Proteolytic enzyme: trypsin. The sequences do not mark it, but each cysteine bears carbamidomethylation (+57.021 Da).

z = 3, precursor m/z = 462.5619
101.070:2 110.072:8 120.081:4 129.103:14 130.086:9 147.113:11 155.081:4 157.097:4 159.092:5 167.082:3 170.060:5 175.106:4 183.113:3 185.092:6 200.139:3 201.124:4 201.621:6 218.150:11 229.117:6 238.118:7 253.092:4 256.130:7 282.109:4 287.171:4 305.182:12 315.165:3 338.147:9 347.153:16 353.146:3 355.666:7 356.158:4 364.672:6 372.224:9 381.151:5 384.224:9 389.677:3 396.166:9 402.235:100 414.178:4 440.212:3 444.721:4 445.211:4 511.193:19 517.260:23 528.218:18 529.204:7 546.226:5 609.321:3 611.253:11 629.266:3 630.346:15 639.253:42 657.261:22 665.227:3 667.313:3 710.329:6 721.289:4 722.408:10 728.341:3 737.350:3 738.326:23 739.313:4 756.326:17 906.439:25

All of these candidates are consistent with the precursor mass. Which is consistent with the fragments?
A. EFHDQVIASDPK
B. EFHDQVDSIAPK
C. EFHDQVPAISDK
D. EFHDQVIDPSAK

D = EFHDQVIDPSAK. Match counts for b and y ions: 7 for A, 6 for B, 6 for C and 11 for D.

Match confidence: 0.99
What each peak is: 402.235 -> y4; 639.253 -> b5-H2O; 517.260 -> y5; 738.326 -> b6-H2O; 657.261 -> b5; 511.193 -> b4-H2O; 528.218 -> int FHDQ; 756.326 -> b6; 630.346 -> y6; 129.103 -> y1-H2O; 305.182 -> y3; 147.113 -> y1; 218.150 -> y2; 130.086 -> y1-NH3; 384.224 -> y4-H2O; 396.166 -> b3-H2O; 110.072 -> immonium H; 529.204 -> b4; 256.130 -> int PSA; 238.118 -> int PSA-H2O; 185.092 -> int PS; 201.621 -> y4^2; 229.117 -> int ID; 381.151 -> int HDQ; 253.092 -> int HD; 120.081 -> immonium F; 414.178 -> b3; 157.097 -> int PS-CO; 287.171 -> y3-H2O; 201.124 -> y2-NH3; 629.266 -> a5; 200.139 -> y2-H2O; 167.082 -> int PS-H2O; 728.341 -> a6; 101.070 -> immonium Q